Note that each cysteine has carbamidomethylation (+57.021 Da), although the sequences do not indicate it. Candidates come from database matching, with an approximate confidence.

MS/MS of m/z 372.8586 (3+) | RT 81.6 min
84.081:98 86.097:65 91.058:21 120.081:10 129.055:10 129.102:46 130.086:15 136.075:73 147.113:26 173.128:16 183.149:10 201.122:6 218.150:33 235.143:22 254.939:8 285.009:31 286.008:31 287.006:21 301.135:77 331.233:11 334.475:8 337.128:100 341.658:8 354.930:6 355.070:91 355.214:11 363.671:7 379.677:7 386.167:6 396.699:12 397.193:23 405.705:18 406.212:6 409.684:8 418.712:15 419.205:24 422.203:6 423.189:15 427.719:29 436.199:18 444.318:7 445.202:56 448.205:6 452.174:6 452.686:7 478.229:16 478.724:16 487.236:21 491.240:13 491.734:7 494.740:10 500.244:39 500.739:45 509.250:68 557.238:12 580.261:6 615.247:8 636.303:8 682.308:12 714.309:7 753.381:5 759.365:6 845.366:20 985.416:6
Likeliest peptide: VYTVGDIIAK and a calcium ion in place of two protons (+37.947 Da), position not fixed by the fragments
Estimated confidence: very likely
From protein: Pyruvate kinase (BATR1942_12375, A0ABM5M011)
Protein's organism: Bacillus atrophaeus
What each peak is:
84.081 98 immonium K-17
86.097 65 immonium L/I
91.058 21 ?
120.081 10 ?
129.055 10 ?
129.102 46 y1-18
130.086 15 y1-17
136.075 73 immonium Y
147.113 26 y1
173.128 16 ?
183.149 10 ?
201.122 6 y2-17
218.150 33 y2
235.143 22 a2
254.939 8 ?
285.009 31 ?
286.008 31 ?
287.006 21 ?
301.135 77 ?
331.233 11 y3
334.475 8 ?
337.128 100 ?
341.658 8 ?
354.930 6 ?
355.070 91 ?
355.214 11 ?
363.671 7 ?
379.677 7 ?
386.167 6 ?
396.699 12 ?
397.193 23 ?
405.705 18 ?
406.212 6 ?
409.684 8 ?
418.712 15 y8-18^2
419.205 24 y8-17^2
422.203 6 ?
423.189 15 ?
427.719 29 y8^2
436.199 18 ?
444.318 7 y4
445.202 56 ?
448.205 6 ?
452.174 6 ?
452.686 7 ?
478.229 16 ?
478.724 16 ?
487.236 21 ?
491.240 13 ?
491.734 7 ?
494.740 10 ?
500.244 39 y9-18^2
500.739 45 y9-17^2
509.250 68 y9^2
557.238 12 ?
580.261 6 y5-17
615.247 8 ?
636.303 8 y6-18
682.308 12 ?
714.309 7 ?
753.381 5 y7
759.365 6 ?
845.366 20 ?
985.416 6 ?

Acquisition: Species of origin: Bacillus atrophaeus ATCC 9372. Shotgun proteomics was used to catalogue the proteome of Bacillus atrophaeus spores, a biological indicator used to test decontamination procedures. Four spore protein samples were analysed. Conditions of this sample: strain: ATCC 9372; material: spores; extract: SDS-PAGE single band, trypsin digest. Proteins were cut into peptides with trypsin. Instrument = Q Exactive HF.